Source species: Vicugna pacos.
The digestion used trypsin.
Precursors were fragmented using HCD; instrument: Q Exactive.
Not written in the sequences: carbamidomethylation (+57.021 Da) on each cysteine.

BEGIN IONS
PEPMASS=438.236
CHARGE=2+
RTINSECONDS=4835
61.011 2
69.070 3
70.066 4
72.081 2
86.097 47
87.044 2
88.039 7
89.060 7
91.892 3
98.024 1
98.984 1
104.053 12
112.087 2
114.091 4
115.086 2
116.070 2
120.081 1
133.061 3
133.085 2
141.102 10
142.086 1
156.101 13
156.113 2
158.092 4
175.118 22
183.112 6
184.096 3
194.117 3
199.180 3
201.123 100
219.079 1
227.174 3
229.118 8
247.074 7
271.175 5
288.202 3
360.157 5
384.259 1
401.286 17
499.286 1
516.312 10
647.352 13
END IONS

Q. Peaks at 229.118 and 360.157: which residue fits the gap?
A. The match is methionine (M): gap 131.039, residue mass 131.040.

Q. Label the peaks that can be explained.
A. y1 (175.118) | y2 (288.202) | y3 (401.286) | y4 (516.312) | y5 (647.352) | b2 (229.118) | b3 (360.157) | y1-NH3 (158.092) | y2-NH3 (271.175) | y3-NH3 (384.259) | y4-NH3 (499.286) | a1 (88.039) | a2 (201.123) | internal LL-CO (199.180) | internal MD-CO (219.079) | internal LL (227.174) | internal MD (247.074) | immonium L/I (86.097) | immonium M (104.053) | immonium R-NH3 (112.087)

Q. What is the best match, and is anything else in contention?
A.
1) DIMDLLR - confident

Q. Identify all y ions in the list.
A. y1, y2, y3, y4 and y5.

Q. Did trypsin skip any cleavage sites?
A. No, none.